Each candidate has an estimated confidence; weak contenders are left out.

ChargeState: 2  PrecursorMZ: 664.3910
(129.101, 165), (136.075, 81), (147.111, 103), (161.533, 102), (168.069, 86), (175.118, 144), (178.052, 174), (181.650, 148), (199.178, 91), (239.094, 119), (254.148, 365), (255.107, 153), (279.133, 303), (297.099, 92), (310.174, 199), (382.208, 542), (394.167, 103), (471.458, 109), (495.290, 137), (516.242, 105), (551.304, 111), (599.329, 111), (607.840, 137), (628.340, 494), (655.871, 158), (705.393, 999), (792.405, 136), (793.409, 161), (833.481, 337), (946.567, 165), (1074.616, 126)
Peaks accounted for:
  147.11 y1 +K
  310.17 y2 +Y
  705.39 y6
  833.48 y7 +K
  946.57 y8 +L
  1074.62 y9 +Q
  254.15 b2 +[Delta:H(2)C(2)]-LN
  382.21 b3 +Q
  495.29 b4 +L
  129.10 y1-H2O
  655.87 prec-NH3++
  136.08 imm Y
Proposed peptide: [Delta:H(2)C(2)]-LNQLKPGLQYK [80%] or anything else [20%]
Neutral mass: 1326.767 Da

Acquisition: Taxonomy: Homo sapiens. Recorded for this sample: strain: HTR-8/SVneo; material: cell lysate; treatment: anti-HA immunoprecipitation; extract: anti-HA immunoprecipitate, in-gel tryptic digest. Protein cleavage by trypsin. Instrument: Orbitrap Eclipse. Note that fragments of known charge are reported as if singly charged.